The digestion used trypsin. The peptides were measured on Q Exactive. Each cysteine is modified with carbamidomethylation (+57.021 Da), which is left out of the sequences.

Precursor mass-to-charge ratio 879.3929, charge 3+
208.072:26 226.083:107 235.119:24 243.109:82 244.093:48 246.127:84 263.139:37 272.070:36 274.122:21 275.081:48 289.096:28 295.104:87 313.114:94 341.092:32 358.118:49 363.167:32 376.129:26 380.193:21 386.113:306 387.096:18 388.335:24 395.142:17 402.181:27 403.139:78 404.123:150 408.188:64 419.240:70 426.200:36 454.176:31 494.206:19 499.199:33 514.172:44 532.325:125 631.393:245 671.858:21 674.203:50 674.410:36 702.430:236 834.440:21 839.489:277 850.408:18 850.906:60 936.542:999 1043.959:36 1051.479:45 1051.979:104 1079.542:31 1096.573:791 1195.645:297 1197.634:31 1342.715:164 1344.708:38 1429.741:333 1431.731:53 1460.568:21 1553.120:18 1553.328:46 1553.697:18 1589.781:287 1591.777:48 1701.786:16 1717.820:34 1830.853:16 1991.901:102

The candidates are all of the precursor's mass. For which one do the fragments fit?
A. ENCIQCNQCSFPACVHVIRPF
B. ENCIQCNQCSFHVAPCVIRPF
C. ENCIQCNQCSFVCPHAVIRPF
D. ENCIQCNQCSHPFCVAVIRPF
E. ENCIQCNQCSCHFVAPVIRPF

C fits best.

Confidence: high
Peak labels: y2 = 263.139, y3 = 419.240, y4 = 532.325, y5 = 631.393, y6 = 702.430, y7 = 839.489, y8 = 936.542, y9 = 1096.573, y10 = 1195.645, y11 = 1342.715, y11^2+ = 671.858, y12 = 1429.741, y13 = 1589.781, y14 = 1717.820, y16 = 1991.901, b2 = 244.093, b3 = 404.123, y9-NH3 = 1079.542, y14-H2O^2+ = 850.408, y14-NH3^2+ = 850.906, y17-H2O^2+ = 1051.479, y17-NH3^2+ = 1051.979, b2-H2O = 226.083, b3-H2O = 386.113, b3-NH3 = 387.096, b4-H2O = 499.199, a3 = 376.129, PH internal = 235.119, NQ internal = 243.109, CI-CO internal = 246.127, CI internal = 274.122, NC internal = 275.081, QC internal = 289.096, CSF internal = 395.142, CIQ internal = 402.181, QCN internal = 403.139, CSFV internal = 494.206, PHAVIR internal = 674.410